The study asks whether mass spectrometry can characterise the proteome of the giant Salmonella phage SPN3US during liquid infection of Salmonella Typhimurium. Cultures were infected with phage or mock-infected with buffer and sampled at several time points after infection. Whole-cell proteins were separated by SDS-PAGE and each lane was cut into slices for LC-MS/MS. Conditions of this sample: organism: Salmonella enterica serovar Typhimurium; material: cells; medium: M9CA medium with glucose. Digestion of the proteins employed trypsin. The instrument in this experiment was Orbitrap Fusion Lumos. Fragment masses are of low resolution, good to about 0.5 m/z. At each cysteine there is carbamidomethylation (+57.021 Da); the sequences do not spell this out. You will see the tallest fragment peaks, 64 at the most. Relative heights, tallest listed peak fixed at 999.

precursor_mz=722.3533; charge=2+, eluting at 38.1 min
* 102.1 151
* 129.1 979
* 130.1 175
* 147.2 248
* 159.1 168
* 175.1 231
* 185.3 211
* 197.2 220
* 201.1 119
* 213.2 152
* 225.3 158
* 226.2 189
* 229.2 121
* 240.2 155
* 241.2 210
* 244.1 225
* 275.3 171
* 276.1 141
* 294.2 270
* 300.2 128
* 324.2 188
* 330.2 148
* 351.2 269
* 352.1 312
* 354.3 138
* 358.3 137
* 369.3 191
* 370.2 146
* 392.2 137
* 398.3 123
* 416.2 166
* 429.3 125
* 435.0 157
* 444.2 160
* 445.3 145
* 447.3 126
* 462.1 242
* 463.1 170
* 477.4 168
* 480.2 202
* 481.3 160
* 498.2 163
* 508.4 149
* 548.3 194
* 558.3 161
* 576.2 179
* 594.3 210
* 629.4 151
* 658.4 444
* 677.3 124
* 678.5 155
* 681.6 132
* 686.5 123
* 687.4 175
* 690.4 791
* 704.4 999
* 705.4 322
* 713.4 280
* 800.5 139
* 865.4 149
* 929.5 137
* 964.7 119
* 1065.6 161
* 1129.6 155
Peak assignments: {"y1": 147.2, "y2": 294.2, "y4": 508.4, "y6": 800.5, "y7": 929.5, "y9": 1129.6, "y10 2+": 629.4, "b4": 416.2, "y1-H2O": 129.1, "b4-H2O": 398.3, "b5-NH3": 498.2, "a2": 159.1, "p-H2O 2+": 713.4}
Potential peptides:
1. ADKTVEYETLM(ox)K (99%)
Modified residues: oxidation on M11
Precursor mass error: -2.9 ppm
Intensity explained: 23%
Cleavages seen: 8 of 11
Stretches of unproven order: A1-D2, Y7-E8, T9-L10